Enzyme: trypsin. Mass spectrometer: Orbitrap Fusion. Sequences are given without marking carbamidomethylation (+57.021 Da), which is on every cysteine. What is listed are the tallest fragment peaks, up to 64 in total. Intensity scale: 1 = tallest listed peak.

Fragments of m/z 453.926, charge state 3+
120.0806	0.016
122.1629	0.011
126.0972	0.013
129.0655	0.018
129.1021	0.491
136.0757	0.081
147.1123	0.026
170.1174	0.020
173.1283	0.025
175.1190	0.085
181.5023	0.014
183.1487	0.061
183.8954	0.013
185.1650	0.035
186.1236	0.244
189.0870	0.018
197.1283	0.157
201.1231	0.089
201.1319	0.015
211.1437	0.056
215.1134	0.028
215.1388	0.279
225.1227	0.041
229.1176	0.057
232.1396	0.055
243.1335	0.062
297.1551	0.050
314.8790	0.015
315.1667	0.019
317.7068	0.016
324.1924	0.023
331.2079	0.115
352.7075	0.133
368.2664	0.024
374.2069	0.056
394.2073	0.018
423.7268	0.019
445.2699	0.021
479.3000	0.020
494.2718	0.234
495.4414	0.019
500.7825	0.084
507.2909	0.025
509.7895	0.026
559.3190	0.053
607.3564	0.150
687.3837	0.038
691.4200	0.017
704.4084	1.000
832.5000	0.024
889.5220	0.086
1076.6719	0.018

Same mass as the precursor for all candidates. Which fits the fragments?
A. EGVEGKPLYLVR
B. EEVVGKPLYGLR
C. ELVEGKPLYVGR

Answer: C
Ion types: b and y; matched: 1 for A, 1 for B and 13 for C.

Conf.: 99%
Fragment matches:
| m/z | ion |
|---|---|
| 704.4084 | y6+ |
| 215.1388 | a2+ |
| 186.1236 | GK internal |
| 494.2718 | y4+ |
| 607.3564 | y5+ |
| 352.7075 | y6++ |
| 331.2079 | y3+ |
| 201.1231 | VE-CO internal |
| 889.5220 | y8+ |
| 175.1190 | y1+ |
| 500.7825 | y9-H2O++ |
| 136.0757 | Y immonium |
| 243.1335 | b2+ |
| 183.1487 | PL-CO internal |
| 229.1176 | VE internal |
| 211.1437 | PL internal |
| 374.2069 | PLY internal |
| 232.1396 | y2+ |
| 559.3190 | y10++ |
| 297.1551 | EGK-H2O internal |
| 225.1227 | b2-H2O+ |
| 687.3837 | y6-NH3+ |
| 215.1134 | y2-NH3+ |
| 509.7895 | y9++ |
| 832.5000 | y7+ |
| 324.1924 | b3-H2O+ |
| 445.2699 | y8++ |
| 315.1667 | EGK internal |